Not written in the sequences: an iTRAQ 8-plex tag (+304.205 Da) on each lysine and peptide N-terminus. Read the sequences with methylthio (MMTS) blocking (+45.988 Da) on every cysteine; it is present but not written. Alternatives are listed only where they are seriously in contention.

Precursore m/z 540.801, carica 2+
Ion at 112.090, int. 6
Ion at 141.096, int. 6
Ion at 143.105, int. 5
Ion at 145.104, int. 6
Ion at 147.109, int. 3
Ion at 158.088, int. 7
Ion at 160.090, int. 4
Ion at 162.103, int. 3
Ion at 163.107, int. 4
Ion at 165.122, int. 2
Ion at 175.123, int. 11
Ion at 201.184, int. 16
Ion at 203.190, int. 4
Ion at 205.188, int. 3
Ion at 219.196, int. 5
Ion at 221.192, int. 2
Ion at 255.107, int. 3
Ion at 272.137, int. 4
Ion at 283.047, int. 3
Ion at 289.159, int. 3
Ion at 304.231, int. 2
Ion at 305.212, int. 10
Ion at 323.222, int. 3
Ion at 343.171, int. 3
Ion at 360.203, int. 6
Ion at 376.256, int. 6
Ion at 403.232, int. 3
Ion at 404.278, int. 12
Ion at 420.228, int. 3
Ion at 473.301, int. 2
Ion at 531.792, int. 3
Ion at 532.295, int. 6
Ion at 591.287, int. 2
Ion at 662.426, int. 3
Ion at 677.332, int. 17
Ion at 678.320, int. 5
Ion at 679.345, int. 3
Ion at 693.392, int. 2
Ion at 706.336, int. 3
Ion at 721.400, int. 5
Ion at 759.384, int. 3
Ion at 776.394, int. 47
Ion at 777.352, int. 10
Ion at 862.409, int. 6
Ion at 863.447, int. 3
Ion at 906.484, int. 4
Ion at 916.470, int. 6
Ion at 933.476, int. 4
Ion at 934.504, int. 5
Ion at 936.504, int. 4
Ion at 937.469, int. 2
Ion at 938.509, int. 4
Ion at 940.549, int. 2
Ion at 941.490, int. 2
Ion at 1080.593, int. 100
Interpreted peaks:
289.159	y2 +NR
360.203	y3 +A
677.332	y6 +STE
404.278	b1 +V
721.400	b4 +STE
906.484	b6 +AN
272.137	y2-17
343.171	y3-17
473.301	b2-18
531.792	precursor-18^2+
532.295	precursor-17^2+
1080.593	precursor
305.212	cleaved tag
Best candidate: VSTEANR 90%
PTMs: only the fixed ones
Molecular formula: C37[13C]7H77N14[15N]O16
Explained intensity: 43%
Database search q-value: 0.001
Organism: Homo sapiens
Measured neutral mass: 1079.587 Da
Order not shown by the fragments: S2-E4

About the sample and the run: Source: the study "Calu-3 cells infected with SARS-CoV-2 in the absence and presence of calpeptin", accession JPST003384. Sample: Homo sapiens. Peptides were produced with trypsin as the protease. Instrument | TripleTOF 5600.